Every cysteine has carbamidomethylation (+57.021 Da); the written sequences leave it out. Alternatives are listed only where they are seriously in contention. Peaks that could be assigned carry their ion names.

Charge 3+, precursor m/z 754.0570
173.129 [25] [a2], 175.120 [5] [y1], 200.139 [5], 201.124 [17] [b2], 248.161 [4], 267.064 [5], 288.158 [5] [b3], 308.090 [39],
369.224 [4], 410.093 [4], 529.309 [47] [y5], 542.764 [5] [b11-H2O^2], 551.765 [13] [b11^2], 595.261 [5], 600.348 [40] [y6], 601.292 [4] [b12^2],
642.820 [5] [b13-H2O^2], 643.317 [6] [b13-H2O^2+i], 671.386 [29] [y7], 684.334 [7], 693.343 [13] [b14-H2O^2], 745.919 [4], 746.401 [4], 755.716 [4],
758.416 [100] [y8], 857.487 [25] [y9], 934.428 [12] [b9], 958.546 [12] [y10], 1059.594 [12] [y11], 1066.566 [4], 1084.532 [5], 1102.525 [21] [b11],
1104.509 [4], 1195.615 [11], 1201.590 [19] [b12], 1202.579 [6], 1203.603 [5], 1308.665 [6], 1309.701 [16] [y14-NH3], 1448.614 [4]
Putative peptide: TVSTSYHASPAVTTVSAAPAVSR
Confidence in the match: 99%
PTMs: none; Monoisotopic mass: 2259.1495 Da; Share of listed intensity explained: 76%; Bonds covered: 12 of 22; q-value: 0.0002; Taxon: Ixodes scapularis; Order taken from the database: T1-V2, T4-S9, P10-A11, P19-S22

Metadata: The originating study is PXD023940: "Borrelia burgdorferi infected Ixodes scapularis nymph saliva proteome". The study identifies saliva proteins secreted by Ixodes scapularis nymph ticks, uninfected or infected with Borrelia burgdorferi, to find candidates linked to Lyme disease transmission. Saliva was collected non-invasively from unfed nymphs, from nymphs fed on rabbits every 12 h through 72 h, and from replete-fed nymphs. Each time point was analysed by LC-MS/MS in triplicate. Conditions of this sample: organism: Ixodes scapularis; material: saliva. Proteolysis was carried out with trypsin. Run on Q Exactive.